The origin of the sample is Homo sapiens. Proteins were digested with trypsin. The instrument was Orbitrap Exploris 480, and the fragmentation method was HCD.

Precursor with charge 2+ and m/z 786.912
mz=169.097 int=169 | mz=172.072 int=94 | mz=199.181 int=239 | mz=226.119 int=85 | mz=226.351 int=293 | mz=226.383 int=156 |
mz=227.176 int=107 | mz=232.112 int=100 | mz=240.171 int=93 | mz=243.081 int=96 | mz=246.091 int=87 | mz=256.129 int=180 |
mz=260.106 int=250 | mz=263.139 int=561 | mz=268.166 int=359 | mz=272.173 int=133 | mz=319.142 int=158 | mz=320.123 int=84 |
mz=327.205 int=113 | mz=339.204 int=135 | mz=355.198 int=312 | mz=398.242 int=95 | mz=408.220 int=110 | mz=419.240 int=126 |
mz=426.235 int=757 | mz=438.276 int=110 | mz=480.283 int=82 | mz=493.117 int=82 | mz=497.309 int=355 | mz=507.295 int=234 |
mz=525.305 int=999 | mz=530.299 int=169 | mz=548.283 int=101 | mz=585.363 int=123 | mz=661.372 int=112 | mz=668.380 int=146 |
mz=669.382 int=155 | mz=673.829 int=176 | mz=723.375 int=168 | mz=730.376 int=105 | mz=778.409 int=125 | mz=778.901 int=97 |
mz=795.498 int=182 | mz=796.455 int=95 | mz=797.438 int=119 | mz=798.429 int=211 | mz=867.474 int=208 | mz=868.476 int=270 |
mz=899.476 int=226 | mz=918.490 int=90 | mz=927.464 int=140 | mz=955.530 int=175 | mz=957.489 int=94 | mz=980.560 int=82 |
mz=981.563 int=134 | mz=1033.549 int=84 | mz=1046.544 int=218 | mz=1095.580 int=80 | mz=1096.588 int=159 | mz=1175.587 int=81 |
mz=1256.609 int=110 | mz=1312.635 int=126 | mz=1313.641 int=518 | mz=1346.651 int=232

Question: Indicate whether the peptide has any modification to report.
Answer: No, none to report.

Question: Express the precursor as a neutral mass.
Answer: Taking the proton mass 1.00728 off the m/z and then multiplying by 2 gives 1571.809 Da.

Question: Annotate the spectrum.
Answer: 272.173 [y2], 419.240 [y3], 548.283 [y4], 661.372 [y5], 798.429 [y6], 899.476 [y7], 1046.544 [y8], 1175.587 [y9], 1346.651 [y11], 673.829 [y11^2], 730.376 [y12^2], 227.176 [b2], 398.242 [b4], 199.181 [a2]

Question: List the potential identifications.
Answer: {"LLGNEFTHLEFPR": "firm"}

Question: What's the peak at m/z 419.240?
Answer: m/z: 419.240 | Ion: y3 | Description: the last 3 residues (FPR), charge 1+

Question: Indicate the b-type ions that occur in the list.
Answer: b2 and b4.

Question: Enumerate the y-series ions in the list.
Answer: y2, y3, y4, y5, y6, y7, y8, y9, y11 and y12.